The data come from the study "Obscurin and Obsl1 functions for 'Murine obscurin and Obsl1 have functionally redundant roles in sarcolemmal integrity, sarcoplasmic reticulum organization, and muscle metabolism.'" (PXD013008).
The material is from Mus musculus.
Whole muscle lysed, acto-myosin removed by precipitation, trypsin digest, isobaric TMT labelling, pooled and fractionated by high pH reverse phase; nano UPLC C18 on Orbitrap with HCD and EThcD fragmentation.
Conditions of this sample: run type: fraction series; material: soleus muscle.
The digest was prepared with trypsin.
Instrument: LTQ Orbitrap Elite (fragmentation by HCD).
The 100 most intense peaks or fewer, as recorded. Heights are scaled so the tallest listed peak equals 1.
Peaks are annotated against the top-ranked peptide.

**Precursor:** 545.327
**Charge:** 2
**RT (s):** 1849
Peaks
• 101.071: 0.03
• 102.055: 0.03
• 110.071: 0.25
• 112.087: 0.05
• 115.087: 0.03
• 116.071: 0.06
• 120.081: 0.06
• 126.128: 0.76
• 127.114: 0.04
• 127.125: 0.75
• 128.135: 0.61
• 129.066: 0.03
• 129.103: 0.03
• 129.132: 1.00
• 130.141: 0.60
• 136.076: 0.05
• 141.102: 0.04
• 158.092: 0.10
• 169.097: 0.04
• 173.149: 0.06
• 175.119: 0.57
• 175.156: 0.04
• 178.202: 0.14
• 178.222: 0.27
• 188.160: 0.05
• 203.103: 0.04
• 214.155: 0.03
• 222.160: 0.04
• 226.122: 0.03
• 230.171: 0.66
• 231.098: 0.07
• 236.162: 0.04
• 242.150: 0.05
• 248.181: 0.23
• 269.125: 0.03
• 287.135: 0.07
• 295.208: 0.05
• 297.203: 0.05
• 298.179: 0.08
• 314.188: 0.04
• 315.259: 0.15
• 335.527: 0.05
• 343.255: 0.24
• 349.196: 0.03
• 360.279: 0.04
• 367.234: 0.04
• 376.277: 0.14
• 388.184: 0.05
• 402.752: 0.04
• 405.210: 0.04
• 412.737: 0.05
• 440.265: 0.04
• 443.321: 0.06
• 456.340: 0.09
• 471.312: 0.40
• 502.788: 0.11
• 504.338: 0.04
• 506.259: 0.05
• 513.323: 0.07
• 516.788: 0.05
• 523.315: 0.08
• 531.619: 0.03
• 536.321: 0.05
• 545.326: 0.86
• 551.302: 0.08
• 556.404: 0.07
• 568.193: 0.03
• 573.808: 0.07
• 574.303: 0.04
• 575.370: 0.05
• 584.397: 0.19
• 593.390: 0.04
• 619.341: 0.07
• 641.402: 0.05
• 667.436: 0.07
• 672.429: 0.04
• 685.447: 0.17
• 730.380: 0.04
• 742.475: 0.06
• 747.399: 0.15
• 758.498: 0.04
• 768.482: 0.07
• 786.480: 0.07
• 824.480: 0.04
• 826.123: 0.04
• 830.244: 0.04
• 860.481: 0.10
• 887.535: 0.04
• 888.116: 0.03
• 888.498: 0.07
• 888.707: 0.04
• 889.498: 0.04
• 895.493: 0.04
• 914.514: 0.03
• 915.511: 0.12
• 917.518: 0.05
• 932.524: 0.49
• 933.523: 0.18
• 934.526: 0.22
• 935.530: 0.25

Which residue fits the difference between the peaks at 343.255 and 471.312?
With a residue mass of 128.059, glutamine (Q) matches the gap of 128.057.

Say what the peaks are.
175.119 is y1 +R, 405.210 is y3 +TE, 506.259 is y4 +T, 619.341 is y5 +L, 747.399 is y6 +Q, 343.255 is b1 +[+229.1629]-L, 471.312 is b2 +Q, 584.397 is b3 +L, 685.447 is b4 +T, 158.092 is y1-17, 287.135 is y2-17, 388.184 is y3-17, 730.380 is y6-17, 667.436 is b4-18, 768.482 is b5-18, 315.259 is a1, 443.321 is a2, 556.404 is a3, 536.321 is precursor-18^2, 545.326 is precursor^2, 101.071 is immonium Q, 102.055 is immonium E, 112.087 is immonium R-17, 230.171 is cleaved tag, 126.128 is tag reporter, 127.125 is tag reporter, 128.135 is tag reporter, 129.132 is tag reporter, 130.141 is tag reporter

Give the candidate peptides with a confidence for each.
[+229.1629]-LQLTTER 99%

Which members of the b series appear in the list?
b1, b2, b3 and b4.